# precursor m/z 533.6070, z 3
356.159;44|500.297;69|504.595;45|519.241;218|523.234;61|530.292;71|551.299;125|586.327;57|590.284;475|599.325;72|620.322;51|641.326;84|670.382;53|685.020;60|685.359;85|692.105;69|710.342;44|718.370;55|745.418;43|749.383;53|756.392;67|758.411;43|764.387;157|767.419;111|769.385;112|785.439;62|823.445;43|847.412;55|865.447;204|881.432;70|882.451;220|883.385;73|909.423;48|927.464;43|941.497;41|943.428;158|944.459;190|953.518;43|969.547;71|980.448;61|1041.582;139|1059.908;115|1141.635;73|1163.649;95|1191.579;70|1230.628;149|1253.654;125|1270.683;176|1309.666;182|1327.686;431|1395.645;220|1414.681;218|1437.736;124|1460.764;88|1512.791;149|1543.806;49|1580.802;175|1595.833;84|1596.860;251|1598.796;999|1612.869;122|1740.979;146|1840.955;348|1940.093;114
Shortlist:
- SPSPKGTPEKASERAG (confidence 0.99)
Modifications: none | Chemical formula: C66H111N21O25 | Calculated monoisotopic mass: 1597.8060 Da | Intensity explained: 38% | Protein: Band 4.1-like protein 1 (Epb41l1, Q9WTP0) | Organism: Rattus norvegicus | Order not shown by the fragments: K5-T7, S12-G16
Interpreted peaks:
356.159;44 (n/a)|500.297;69 (n/a)|504.595;45 (y15+++)|519.241;218 (y5)|523.234;61 (n/a)|530.292;71 (n/a)|551.299;125 (n/a)|586.327;57 (n/a)|590.284;475 (y6)|599.325;72 (n/a)|620.322;51 (n/a)|641.326;84 (n/a)|670.382;53 (n/a)|685.020;60 (n/a)|685.359;85 (n/a)|692.105;69 (n/a)|710.342;44 (n/a)|718.370;55 (y7)|745.418;43 (n/a)|749.383;53 (n/a)|756.392;67 (y15++)|758.411;43 (n/a)|764.387;157 (n/a)|767.419;111 (n/a)|769.385;112 (n/a)|785.439;62 (n/a)|823.445;43 (n/a)|847.412;55 (y8)|865.447;204 (n/a)|881.432;70 (b9)|882.451;220 (n/a)|883.385;73 (n/a)|909.423;48 (n/a)|927.464;43 (y9-NH3)|941.497;41 (n/a)|943.428;158 (n/a)|944.459;190 (y9)|953.518;43 (n/a)|969.547;71 (n/a)|980.448;61 (n/a)|1041.582;139 (n/a)|1059.908;115 (n/a)|1141.635;73 (n/a)|1163.649;95 (n/a)|1191.579;70 (n/a)|1230.628;149 (y12)|1253.654;125 (n/a)|1270.683;176 (n/a)|1309.666;182 (y13-H2O)|1327.686;431 (y13)|1395.645;220 (n/a)|1414.681;218 (y14)|1437.736;124 (n/a)|1460.764;88 (n/a)|1512.791;149 (n/a)|1543.806;49 (n/a)|1580.802;175 (n/a)|1595.833;84 (n/a)|1596.860;251 (n/a)|1598.796;999 (prec)|1612.869;122 (n/a)|1740.979;146 (n/a)|1840.955;348 (n/a)|1940.093;114 (n/a)

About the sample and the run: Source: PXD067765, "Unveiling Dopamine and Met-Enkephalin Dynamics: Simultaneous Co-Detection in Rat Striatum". Source species: Rattus norvegicus. Released neuropeptides captured on C18 microbeads placed on striatal slices, eluted and analysed by nanoLC-nanoESI-TIMS-MS/MS on a Bruker timsTOF Pro 2. Recorded for this sample: material: striatal slice releasate; extract: C18 microbead capture. Peptides analyzed as is, no protease digest. Mass spectrometer used: timsTOF Pro 2.